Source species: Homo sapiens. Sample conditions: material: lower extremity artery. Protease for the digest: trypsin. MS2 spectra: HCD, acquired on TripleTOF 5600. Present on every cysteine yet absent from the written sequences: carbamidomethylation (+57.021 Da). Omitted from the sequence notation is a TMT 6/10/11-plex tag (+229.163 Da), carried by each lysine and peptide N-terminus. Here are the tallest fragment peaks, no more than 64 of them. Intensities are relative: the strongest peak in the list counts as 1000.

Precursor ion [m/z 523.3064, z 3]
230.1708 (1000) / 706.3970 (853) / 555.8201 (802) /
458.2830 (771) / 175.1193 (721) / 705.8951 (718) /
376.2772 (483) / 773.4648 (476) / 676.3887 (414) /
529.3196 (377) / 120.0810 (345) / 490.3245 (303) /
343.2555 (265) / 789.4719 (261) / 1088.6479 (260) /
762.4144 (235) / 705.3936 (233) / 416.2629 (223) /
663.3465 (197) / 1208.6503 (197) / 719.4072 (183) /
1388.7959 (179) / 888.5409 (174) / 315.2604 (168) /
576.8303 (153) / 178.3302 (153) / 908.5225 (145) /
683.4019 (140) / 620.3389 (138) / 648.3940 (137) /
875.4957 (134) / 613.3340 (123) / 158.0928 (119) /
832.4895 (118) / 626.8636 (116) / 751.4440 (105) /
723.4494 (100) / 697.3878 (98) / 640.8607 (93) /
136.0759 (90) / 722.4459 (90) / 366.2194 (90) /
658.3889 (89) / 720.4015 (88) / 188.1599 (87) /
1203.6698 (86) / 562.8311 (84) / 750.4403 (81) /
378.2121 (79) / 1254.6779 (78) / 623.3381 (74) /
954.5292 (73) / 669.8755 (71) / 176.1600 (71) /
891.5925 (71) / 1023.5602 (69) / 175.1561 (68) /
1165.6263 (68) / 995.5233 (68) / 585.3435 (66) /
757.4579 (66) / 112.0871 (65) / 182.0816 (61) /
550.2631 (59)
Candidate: LDAFLVLEQLR with a sodium ion in place of a proton (+21.982 Da) (unlocalised) (0.90)
Source protein: Myosin-11 (MYH11, P35749)
Protein positions: 690-700
Taxon: Homo sapiens
Assignments: 112.09: imm(R-17); 120.08: imm(F); 158.09: y1-17; 175.12: y1; 230.17: whole tag; 315.26: a1; 343.26: b1; 416.26: y3; 458.28: b2; 529.32: b3; 550.26: y4-17; 555.82: y9^2; 613.33: y10^2; 648.39: a4; 663.35: y5-17; 676.39: b4; 762.41: y6-17; 789.47: b5; 875.50: y7-17; 888.54: b6